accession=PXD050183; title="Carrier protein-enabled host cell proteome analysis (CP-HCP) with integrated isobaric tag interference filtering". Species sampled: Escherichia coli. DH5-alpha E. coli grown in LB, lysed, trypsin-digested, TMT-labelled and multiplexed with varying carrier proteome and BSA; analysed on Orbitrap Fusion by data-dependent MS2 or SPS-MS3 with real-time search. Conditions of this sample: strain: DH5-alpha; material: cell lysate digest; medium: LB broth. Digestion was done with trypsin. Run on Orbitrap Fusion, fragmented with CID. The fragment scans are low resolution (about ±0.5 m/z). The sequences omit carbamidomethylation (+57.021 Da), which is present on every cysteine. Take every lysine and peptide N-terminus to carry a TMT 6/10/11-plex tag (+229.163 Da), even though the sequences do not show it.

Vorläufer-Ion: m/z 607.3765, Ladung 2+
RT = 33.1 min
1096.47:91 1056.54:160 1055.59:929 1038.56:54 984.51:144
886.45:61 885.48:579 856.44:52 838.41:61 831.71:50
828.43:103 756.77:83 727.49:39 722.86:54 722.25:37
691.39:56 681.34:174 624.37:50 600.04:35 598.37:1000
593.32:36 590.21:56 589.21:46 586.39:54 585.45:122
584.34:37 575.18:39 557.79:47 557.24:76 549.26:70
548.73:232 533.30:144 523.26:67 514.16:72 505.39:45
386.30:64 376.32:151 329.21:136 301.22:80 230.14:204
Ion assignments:
  598.37 precursor-18^2
  885.48 y6
  681.34 y4
  376.32 y1
  533.30 b3
  329.21 b1
  828.43 y5
  301.22 a1
  523.26 y2
  386.30 b2
  838.41 b6
  886.45 y6+i
  590.21 b4
  691.39 b5
  624.37 y3
Likeliest peptide: VGFGTFK (very high, 99%)
PTMs: only the fixed ones; Formula: C53[13C]8H94N10[15N]2O13; Mass error: +9.2 ppm; Bonds covered: 6 of 6; Source protein: DNA-binding protein HU-alpha (hupA, P0ACF2); Observed mass: 1212.738 Da; Order not shown by the fragments: none